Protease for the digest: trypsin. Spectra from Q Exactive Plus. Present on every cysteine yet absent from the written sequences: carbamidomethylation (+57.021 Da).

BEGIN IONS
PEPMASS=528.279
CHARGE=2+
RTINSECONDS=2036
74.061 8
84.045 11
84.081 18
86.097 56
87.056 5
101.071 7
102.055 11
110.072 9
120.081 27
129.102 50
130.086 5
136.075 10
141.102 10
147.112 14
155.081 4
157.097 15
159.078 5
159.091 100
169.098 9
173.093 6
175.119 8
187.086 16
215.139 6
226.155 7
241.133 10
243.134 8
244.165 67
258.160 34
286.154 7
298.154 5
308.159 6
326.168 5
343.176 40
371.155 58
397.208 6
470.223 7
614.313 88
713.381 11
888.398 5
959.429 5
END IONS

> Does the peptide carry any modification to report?
The answer is no.

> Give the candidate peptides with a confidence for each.
GVWVPSADPK 99%

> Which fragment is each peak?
{"imm K-NH3": 84.081, "a2": 129.102, "y1-NH3": 130.086, "y1": 147.112, "b2": 157.097, "int SA": 159.078, "imm W": 159.091, "y2-H2O": 226.155, "y2": 244.165, "int VW-CO": 258.160, "int VW": 286.154, "b3": 343.176, "int PSAD": 371.155, "y6": 614.313, "y7": 713.381}